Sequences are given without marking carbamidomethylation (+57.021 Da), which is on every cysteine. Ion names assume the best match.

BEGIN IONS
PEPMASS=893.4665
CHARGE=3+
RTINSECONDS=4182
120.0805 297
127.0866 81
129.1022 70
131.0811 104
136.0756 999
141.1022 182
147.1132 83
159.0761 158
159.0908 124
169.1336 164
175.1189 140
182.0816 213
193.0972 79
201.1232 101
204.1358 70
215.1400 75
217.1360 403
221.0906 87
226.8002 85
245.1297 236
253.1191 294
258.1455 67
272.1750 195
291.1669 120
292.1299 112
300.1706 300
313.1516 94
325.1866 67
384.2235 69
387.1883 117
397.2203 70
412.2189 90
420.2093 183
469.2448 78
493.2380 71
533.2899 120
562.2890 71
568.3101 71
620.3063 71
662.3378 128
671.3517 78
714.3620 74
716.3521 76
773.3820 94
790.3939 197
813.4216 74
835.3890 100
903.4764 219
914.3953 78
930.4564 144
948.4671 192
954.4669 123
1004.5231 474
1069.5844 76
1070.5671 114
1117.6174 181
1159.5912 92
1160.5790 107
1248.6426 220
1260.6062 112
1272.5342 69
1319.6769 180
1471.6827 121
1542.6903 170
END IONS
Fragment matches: y1 +K (147.1132) | y2 +G (204.1358) | y3 +S (291.1669) | y4 +E (420.2093) | y5 +L (533.2899) | y6 +E (662.3378) | y7 +Q (790.3939) | y8 +L (903.4764) | y9 +T (1004.5231) | y10 +I (1117.6174) | y11 +M (1248.6426) | y12 +A (1319.6769) | b2 +SA (159.0761) | b4 +ID (387.1883) | b8 (835.3890) | b9 +L (948.4671) | b12 +PTN (1260.6062) | y1-H2O (129.1022) | y5-H2O²⁺ (258.1455) | b9-H2O (930.4564) | a2 (131.0811) | internal TL (215.1400) | internal MI-CO (217.1360) | internal MI (245.1297) | internal PTN (313.1516) | internal PTNV (412.2189) | internal PSYTL (562.2890) | Imm-Y (136.0756)
Peptide call: SAIDPSYTLPTNVAMITLQELESGK
Reliability: very likely, 90%
Modifications: none
Formula: C117H192N28O41S
Monoisotopic mass: 2677.3520 Da
Precursor error: +9.6 ppm
Cleavages seen: 17 of 24
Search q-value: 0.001
Protein: Alpha-mannosidase At3g26720-like isoform X1 (OLEA9_A096737, A0A8S0S802)
Protein positions: 236-260
Protein's organism: Olea europaea
Neutral mass: 2677.378 Da
Termini: one end was not made by the enzyme
Order taken from the database: S1-A2, I3-D4, P5-T8, P10-N12

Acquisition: Organism: Olea europaea subsp. europaea. Sample details: strain: cultivar Galega vulgar, embryogenic line; material: conditioned culture medium (secretome). Digested with trypsin. Mass spectrometer used: Orbitrap Exploris 240.